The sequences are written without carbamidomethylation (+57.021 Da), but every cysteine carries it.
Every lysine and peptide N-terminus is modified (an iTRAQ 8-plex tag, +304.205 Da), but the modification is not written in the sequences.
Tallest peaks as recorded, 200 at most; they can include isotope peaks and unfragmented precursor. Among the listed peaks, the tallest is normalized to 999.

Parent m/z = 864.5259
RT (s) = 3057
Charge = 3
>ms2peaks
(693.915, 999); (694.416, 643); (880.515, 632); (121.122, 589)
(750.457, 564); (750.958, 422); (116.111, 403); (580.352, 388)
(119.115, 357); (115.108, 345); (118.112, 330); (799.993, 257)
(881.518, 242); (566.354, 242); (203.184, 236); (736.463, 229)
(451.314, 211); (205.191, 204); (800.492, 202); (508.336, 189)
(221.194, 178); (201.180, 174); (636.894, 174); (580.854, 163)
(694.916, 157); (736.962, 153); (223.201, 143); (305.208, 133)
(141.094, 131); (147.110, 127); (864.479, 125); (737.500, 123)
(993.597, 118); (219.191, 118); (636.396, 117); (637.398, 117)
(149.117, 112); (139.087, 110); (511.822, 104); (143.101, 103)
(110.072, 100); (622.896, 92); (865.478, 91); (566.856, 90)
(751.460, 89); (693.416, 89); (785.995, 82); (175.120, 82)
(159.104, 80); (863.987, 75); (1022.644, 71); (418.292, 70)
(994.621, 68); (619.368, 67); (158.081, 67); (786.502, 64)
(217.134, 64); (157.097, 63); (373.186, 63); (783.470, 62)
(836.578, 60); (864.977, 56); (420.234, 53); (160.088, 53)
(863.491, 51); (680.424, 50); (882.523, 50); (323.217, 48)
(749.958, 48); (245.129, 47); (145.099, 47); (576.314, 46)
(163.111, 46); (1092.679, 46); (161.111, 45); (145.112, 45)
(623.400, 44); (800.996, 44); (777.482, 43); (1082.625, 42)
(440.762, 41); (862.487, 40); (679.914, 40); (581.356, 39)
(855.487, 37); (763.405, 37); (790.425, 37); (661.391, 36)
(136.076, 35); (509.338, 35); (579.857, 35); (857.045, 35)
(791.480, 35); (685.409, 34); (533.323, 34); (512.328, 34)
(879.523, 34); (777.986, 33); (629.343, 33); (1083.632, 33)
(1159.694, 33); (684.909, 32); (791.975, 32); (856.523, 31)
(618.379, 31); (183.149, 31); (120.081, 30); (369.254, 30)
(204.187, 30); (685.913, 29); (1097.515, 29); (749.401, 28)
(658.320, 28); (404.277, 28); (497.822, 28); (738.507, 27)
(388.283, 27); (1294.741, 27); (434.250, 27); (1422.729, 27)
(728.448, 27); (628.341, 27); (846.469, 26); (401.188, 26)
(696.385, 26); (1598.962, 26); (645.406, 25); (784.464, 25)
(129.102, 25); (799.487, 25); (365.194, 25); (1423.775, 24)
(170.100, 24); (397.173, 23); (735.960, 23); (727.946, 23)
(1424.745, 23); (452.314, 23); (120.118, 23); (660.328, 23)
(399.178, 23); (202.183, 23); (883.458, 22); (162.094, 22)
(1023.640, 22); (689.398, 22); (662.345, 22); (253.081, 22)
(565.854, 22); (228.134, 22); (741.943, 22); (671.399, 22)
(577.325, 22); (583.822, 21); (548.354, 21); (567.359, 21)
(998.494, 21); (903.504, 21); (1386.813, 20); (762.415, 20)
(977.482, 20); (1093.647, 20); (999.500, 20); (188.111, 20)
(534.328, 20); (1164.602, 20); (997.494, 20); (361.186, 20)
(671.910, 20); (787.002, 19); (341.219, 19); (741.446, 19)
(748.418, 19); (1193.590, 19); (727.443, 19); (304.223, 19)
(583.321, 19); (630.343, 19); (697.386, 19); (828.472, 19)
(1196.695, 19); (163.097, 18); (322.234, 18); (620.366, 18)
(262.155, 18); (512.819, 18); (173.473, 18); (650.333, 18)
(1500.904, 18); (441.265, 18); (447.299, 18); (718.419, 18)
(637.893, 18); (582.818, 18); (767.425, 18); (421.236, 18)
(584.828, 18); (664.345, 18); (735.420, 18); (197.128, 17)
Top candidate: KVGEHLNLVIPFQGK (prob. 99%)
Mods: only the fixed ones
Mass error: -6.5 ppm
Bond coverage: 14 of 14
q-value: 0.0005
Measured neutral mass: 2590.556 Da
Order not fixed by the main ion series: none
Fragment ions: 110.07: Imm-H | 115.11: reporter | 116.11: reporter | 118.11: reporter | 119.12: reporter | 120.12: reporter | 121.12: reporter | 129.10: int(VG-CO) | 157.10: int(VG) | 217.13: int(PF-CO) | 228.13: int(LN) | 245.13: int(PF) | 341.22: int(LNL) | 365.19: int(HLN) | 369.25: b1++ | 373.19: int(PFQ) | 440.76: y5++ | 441.27: y5++ isotope | 447.30: b3++ | 451.31: y1 | 452.31: y1 isotope | 508.34: y2 | 509.34: y2 isotope | 511.82: b4++ | 512.33: b4++ isotope | 580.35: b5++ | 580.85: b5++ isotope | 581.36: b5++ 2nd isotope | 619.37: y3-NH3 | 620.37: y3-NH3 isotope | 636.40: y3 | 636.89: b6++ | 637.40: b6++ isotope | 684.91: b7-H2O++ | 685.41: b7-NH3++ | 685.91: b7-NH3++ isotope | 693.92: b7++ | 694.42: b7++ isotope | 694.92: b7++ 2nd isotope | 737.50: b1 | 738.51: b1 isotope | 741.45: b8-H2O++ | 741.94: b8-NH3++ | 750.46: b8++ | 750.96: b8++ isotope | 751.46: b8++ 2nd isotope | 783.47: y4 | 791.48: b9-NH3++ | 791.98: b9-NH3++ isotope | 799.99: b9++ | 800.49: b9++ isotope | 801.00: b9++ 2nd isotope | 836.58: b2 | 856.52: b10++ | 880.52: y5 | 881.52: y5 isotope | 882.52: y5 2nd isotope | 993.60: y6 | 1022.64: b4 | 1023.64: b4 isotope | 1092.68: y7 | 1159.69: b5 | 1386.81: b7 | 1598.96: b9

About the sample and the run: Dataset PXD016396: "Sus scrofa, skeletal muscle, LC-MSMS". Biological source: Sus scrofa domesticus. The peptides result from digestion with trypsin. Instrument and fragmentation method: Orbitrap Fusion, HCD.